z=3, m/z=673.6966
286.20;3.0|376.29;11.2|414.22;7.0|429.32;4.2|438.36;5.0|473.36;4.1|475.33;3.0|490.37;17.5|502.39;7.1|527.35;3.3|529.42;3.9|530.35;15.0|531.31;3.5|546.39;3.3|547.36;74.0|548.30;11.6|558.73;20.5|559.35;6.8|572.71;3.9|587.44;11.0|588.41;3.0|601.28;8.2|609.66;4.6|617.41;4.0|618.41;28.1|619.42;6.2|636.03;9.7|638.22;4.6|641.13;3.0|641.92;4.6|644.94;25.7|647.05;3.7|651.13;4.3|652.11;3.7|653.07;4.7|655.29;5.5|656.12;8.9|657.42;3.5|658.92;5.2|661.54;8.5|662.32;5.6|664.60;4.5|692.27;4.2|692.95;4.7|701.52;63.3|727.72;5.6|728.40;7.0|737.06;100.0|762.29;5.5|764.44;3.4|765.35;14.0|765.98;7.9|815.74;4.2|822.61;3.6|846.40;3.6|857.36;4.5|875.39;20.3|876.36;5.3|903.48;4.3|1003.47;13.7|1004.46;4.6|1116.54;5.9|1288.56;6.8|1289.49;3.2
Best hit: (+229.16)-DESNSIQLGDLAGNK(+229.16)
Conf.: 99%
Precursor error: -0.3 ppm | Intensity explained: 75% | Bond coverage: 10 of 14 | Protein: Microtubule-associated protein (Map4, A0A0G2JFH2) | Residues: 621-635 | Precursor neutral mass: 2018.068 Da
Ions assigned: 376.29 (y1), 490.37 (y2), 547.36 (y3), 618.41 (y4), 903.48 (y7), 762.29 (b5), 875.39 (b6), 1003.47 (b7), 502.39 (b7^2+), 1116.54 (b8), 558.73 (b8^2+), 587.44 (b9^2+), 1288.56 (b10), 644.94 (b10^2+), 701.52 (b11^2+), 737.06 (b12^2+), 765.35 (b13^2+), 822.61 (b14^2+), 529.42 (y3-H2O), 530.35 (y3-NH3), 601.28 (y4-NH3), 636.03 (b10-H2O^2+), 531.31 (y3-NH3 isotope), 548.30 (y3 isotope), 619.42 (y4 isotope), 876.36 (b6 isotope), 1004.46 (b7 isotope), 1289.49 (b10 isotope)

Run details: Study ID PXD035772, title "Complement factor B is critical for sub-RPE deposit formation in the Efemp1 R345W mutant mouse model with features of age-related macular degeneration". Sample species: Mus musculus. Cleaved with trypsin. For these measurements the instrument was Orbitrap Fusion Lumos and fragmentation was done by CID. Expect fragment mass errors of up to 0.5 m/z.